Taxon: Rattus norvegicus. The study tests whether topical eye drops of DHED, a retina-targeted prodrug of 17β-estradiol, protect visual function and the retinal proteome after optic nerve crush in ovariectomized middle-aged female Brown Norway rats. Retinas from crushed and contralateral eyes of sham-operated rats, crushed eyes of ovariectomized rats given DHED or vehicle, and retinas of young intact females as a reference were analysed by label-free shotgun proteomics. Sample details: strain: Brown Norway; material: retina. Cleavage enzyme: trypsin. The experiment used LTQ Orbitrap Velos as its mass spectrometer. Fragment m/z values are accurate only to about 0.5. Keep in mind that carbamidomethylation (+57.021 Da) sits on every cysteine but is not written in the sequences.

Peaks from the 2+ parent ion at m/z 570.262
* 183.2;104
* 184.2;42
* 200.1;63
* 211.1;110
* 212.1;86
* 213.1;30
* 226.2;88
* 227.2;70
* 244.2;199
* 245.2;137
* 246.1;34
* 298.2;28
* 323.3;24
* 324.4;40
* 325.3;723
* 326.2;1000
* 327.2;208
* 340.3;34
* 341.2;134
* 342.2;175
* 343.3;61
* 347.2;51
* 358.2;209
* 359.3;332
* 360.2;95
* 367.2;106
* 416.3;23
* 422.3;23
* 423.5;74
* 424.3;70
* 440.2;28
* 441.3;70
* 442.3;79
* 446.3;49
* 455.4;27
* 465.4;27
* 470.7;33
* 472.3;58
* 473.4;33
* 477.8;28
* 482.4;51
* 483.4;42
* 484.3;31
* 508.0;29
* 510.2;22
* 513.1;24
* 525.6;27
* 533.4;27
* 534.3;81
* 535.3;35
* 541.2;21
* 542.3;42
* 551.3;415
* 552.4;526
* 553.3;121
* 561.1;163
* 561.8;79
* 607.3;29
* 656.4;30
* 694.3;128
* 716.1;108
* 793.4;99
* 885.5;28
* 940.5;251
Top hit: AQFVSCGQDK, probability 99%
Calculated monoisotopic mass: 1138.5077 Da; Share of listed intensity explained: 16%; Bond coverage: 4 of 9; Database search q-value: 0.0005; Protein: Echinoderm microtubule-associated protein-like 2 (Eml2, Q6P6T4); Measured neutral mass: 1138.509 Da; Order not fixed by the main ion series: A1-Q2, C6-K10
Matched peaks: 940.5 [y8], 244.2 [y2-18], 561.1 [precursor-18^2], 694.3 [y6], 183.2 [b2-17], 793.4 [y7], 200.1 [b2], 347.2 [b3], 446.3 [b4], 607.3 [y5], 533.4 [b5]